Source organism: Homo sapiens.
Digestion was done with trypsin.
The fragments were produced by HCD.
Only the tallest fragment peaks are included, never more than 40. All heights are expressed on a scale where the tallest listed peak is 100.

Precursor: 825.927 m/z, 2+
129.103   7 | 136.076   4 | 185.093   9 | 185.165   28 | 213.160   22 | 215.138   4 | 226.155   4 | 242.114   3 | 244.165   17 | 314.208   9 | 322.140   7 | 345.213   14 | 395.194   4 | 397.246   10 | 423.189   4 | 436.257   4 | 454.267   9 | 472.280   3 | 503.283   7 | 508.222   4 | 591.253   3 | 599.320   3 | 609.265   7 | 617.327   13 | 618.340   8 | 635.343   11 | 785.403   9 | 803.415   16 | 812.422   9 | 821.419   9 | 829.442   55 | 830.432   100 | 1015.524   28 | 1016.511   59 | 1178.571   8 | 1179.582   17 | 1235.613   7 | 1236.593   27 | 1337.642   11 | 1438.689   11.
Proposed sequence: VLTTGYWPTQ(+0.98)SATPK
ID confidence: very high, 99%
Molecular formula: C76H115N17O24 | Theoretical neutral mass: 1649.8301 Da | Matched intensity: 76% | Cleavages seen: 10 of 14 | Protein match: Cullin-3 (CUL3, Q13618) | Taxon: Homo sapiens
Peak assignments:
129.103   7 (y1-H2O) | 136.076   4 (Imm-Y) | 185.093   9 (unknown) | 185.165   28 (a2) | 213.160   22 (b2) | 215.138   4 (int. LT) | 226.155   4 (y2-H2O) | 242.114   3 (unknown) | 244.165   17 (y2) | 314.208   9 (b3) | 322.140   7 (int. TGY) | 345.213   14 (y3) | 395.194   4 (unknown) | 397.246   10 (b4-H2O) | 423.189   4 (int. TTGY) | 436.257   4 (unknown) | 454.267   9 (b5-H2O) | 472.280   3 (b5) | 503.283   7 (y5) | 508.222   4 (int. TGYW) | 591.253   3 (unknown) | 599.320   3 (unknown) | 609.265   7 (unknown) | 617.327   13 (b6-H2O) | 618.340   8 (unknown) | 635.343   11 (b6) | 785.403   9 (unknown) | 803.415   16 (b7-H2O) | 812.422   9 (y8-H2O) | 821.419   9 (b7) | 829.442   55 (unknown) | 830.432   100 (y8) | 1015.524   28 (unknown) | 1016.511   59 (y9) | 1178.571   8 (unknown) | 1179.582   17 (y10) | 1235.613   7 (b11) | 1236.593   27 (y11) | 1337.642   11 (y12) | 1438.689   11 (y13).